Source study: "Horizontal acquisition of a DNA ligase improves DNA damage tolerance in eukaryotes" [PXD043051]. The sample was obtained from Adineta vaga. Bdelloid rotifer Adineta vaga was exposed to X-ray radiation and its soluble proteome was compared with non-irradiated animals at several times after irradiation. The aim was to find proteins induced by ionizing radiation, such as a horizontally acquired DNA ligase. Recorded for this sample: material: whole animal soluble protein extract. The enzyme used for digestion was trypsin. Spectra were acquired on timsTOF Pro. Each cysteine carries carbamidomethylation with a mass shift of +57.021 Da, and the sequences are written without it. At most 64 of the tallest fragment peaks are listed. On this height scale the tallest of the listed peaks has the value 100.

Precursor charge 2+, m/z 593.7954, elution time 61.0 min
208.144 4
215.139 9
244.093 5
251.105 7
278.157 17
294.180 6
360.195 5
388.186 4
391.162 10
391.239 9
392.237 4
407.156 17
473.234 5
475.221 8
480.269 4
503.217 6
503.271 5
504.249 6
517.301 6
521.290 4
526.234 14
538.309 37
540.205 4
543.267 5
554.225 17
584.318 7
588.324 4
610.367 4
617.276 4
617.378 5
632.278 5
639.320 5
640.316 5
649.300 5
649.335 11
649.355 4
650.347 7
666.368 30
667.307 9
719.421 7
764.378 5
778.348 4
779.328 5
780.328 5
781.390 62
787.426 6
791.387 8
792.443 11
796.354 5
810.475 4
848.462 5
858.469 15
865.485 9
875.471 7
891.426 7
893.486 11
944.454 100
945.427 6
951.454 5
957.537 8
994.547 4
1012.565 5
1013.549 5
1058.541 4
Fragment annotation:
- 215.14: a2+
- 244.09: int(DQ)
- 278.16: y2+
- 388.19: b3-H2O+
- 391.16: int(DQF)
- 391.24: y3+
- 407.16: int(YDQ)
- 503.22: b4-H2O+
- 504.25: int(DQFI)
- 538.31: y4+
- 554.23: int(YDQF)
- 649.34: y5-NH3+
- 666.37: y5+
- 778.35: b6-H2O+
- 779.33: b6-NH3+
- 781.39: y6+
- 796.35: b6+
- 891.43: b7-H2O+
- 944.45: y7+
Proposed peptides:
- EIYDQFIMK: 0.99
Elemental formula: C55H83N11O16S
Calculated mass: 1185.5740 Da
Backbone bonds with an ion: 6 of 8
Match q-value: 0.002
Precursor neutral mass: 1185.576 Da
Order not shown by the fragments: E1-I2, M8-K9